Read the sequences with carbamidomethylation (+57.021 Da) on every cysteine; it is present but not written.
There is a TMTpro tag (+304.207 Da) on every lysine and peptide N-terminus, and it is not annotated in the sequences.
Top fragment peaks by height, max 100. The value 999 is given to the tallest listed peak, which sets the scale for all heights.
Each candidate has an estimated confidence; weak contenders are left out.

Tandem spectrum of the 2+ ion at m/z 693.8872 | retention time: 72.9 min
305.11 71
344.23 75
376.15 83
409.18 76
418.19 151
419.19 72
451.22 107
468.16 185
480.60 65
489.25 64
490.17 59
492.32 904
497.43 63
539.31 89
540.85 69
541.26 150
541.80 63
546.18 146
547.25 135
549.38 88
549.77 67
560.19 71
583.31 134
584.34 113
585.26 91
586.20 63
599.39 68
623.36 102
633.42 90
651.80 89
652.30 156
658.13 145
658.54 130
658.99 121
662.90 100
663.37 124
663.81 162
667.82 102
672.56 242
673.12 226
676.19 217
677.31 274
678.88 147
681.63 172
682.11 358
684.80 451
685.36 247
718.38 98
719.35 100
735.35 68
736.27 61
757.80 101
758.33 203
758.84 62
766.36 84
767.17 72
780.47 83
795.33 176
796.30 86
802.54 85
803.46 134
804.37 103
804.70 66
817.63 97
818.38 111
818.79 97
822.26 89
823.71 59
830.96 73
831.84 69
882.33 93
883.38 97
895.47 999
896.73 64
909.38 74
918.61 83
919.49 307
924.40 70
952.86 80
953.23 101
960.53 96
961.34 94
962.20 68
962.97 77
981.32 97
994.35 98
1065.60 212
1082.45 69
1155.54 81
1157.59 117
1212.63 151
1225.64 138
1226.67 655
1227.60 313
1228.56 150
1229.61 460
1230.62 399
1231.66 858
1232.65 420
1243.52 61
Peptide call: YAIQDVAFR
Posterior probability: 99%
Not ruled out: none found
PTMs: only the fixed ones
Formula: C58[13C]7H100N14[15N]2O17
Explained intensity: 25%
Bond coverage: 7 of 8
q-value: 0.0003
Source protein: DUF2252 domain-containing protein (KY5_4104, A0A291QBX7)
Protein's organism: Streptomyces formicae
Measured neutral mass: 1385.760 Da
Order taken from the database: V6-A7
Fragment matches:
895.47,b5
492.32,y4
684.80,prec-18^2
919.49,y8
1065.60,b7
468.16,b1
652.30,b3
1212.63,b8
718.38,y6-17
539.31,b2
780.47,b4
376.15,y3-17
305.11,y2-17
735.35,y6

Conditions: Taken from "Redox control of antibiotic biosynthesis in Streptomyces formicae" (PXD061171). The sample material stems from Streptomyces formicae. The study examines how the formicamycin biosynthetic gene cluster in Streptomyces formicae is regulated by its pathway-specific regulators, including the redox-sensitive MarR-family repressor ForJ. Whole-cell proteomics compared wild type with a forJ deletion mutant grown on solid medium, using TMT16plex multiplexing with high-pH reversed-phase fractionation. Sample details: material: whole-cell biomass; medium: SFM agar; time: 5 days growth. Enzymatic digestion was performed using trypsin. Recorded with CID fragmentation (instrument: Orbitrap Eclipse). The fragment scans are low resolution (about ±0.5 m/z).